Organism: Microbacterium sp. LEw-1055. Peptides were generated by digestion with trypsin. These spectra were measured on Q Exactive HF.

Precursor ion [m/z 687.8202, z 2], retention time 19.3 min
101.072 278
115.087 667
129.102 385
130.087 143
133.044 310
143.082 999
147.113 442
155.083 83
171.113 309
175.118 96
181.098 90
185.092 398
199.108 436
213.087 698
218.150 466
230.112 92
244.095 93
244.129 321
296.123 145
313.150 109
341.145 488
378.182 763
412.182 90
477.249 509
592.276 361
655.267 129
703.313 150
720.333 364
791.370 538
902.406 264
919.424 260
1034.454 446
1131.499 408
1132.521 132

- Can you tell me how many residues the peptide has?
  13 residues long.

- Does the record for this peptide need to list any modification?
  Yes, list carbamidomethylation on C11.

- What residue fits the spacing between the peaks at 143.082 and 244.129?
  A difference of 101.047 is observed; it matches threonine (T), residue mass 101.048.

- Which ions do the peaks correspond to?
  147.11 y1 +K, 218.15 y2 +A, 378.18 y3 +C[Carbamidomethyl], 477.25 y4 +V, 592.28 y5 +D, 720.33 y6 +Q, 791.37 y7 +A, 919.42 y8 +Q, 1034.45 y9 +D, 1131.50 y10 +P, 143.08 b2 +AA, 244.13 b3 +T, 129.10 y1-H2O, 130.09 y1-NH3, 703.31 y6-NH3, 902.41 y8-NH3, 115.09 a2, 171.11 int(TP-CO), 181.10 int(TP-H2O), 185.09 int(PD-CO), 199.11 int(TP), 213.09 int(PD), 244.10 int(DQ), 341.15 int(PDQ), 412.18 int(PDQA), 655.27 int(PDQAQD), 101.07 imm. Q, 133.04 imm. C(cam)

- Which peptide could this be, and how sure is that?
  AATPDQAQDVC[Carbamidomethyl]AK (0.99)

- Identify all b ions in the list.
  b2 and b3.

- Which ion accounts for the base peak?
  m/z 143.082 = b2; the first 2 residues (AA), charge 1+.

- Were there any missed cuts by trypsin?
  The peptide contains none.